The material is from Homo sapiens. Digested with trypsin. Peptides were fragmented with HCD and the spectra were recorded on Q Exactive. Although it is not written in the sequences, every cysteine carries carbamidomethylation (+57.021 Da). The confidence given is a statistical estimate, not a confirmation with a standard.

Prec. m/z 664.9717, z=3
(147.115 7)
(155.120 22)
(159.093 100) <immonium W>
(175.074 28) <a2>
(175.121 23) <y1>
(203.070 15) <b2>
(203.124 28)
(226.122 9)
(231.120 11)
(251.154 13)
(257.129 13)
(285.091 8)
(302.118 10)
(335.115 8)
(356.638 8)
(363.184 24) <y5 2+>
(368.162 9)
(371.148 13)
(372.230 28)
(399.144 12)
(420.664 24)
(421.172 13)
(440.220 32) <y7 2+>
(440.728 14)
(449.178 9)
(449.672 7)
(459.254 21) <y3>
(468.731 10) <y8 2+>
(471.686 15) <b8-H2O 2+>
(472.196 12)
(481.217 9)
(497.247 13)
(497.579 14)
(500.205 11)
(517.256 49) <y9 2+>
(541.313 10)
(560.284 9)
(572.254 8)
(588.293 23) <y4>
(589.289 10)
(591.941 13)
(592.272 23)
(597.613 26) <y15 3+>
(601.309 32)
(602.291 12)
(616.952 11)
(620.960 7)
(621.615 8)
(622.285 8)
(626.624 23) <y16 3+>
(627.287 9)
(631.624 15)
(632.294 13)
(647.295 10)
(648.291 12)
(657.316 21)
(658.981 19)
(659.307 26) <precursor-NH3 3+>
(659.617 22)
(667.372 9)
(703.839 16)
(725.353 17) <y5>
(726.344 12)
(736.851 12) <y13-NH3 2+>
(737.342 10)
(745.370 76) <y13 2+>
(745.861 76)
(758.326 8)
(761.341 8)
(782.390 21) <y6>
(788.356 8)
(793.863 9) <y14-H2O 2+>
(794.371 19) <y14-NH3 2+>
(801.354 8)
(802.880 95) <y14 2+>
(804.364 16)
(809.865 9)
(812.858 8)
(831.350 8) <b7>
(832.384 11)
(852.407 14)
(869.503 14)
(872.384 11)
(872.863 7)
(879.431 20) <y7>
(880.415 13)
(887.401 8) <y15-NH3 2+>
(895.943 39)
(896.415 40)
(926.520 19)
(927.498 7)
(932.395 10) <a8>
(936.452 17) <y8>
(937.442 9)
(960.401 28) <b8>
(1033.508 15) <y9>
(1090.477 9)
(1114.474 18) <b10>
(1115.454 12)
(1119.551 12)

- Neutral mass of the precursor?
  1991.893 Da, where the mass equals 3 times (m/z − 1.00728).

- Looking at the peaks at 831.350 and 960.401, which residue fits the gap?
  The spacing of 129.051 matches glutamate (E), whose residue mass is 129.043.

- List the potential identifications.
  DSWDGNREPGPGHEHFR (almost certain)